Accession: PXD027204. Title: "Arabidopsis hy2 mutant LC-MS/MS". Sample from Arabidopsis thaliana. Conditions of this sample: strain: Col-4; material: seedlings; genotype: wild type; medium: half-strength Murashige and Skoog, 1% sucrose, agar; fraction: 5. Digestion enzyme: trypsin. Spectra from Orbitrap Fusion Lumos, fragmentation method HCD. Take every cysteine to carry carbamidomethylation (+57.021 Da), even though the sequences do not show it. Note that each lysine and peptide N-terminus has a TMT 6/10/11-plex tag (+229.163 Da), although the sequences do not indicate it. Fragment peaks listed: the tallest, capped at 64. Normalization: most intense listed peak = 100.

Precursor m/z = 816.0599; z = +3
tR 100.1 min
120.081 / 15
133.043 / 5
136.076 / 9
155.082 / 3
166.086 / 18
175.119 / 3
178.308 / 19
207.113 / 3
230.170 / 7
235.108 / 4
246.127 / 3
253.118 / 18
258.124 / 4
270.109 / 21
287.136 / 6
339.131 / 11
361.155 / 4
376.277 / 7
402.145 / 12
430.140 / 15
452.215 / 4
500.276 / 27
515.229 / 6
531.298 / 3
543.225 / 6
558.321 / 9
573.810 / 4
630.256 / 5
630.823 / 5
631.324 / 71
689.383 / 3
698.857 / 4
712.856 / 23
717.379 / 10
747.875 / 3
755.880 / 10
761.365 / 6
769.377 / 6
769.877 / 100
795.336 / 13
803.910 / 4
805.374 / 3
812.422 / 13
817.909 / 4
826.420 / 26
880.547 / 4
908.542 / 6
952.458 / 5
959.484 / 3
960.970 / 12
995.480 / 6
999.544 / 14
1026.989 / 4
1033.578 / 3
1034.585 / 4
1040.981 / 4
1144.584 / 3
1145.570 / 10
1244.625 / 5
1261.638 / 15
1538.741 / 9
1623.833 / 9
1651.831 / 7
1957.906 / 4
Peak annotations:
166.086,y1
253.118,y2
795.336,y7
558.321,b3
999.544,b8
500.276,b8^2
573.810,b9^2
1261.638,b10
631.324,b10^2
712.856,b11^2
1538.741,b12
769.877,b12^2
1651.831,b13
826.420,b13^2
960.970,b16^2
1040.981,b17^2
235.108,y2-18
1244.625,b10-17
761.365,b12-17^2
817.909,b13-17^2
952.458,b16-17^2
1623.833,a13
155.082,int PG
270.109,int PGD
361.155,int CLS
430.140,int PGDC
543.225,int PGDCL
630.256,int PGDCLS
120.081,immonium F
133.043,immonium C(cam)
136.076,immonium Y
230.170,intact tag
Call: RGDVGLGDFDYNLPGDCLSF
Confidence in the match: 0.99
Modified residues: only the fixed ones
Calculated mass: 2445.1474 Da
Share of listed intensity explained: 72%
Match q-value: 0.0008
Neutral mass: 2445.158 Da
Termini: one end was not made by the enzyme
Order taken from the database: R1-D3, V4-D8, P14-D16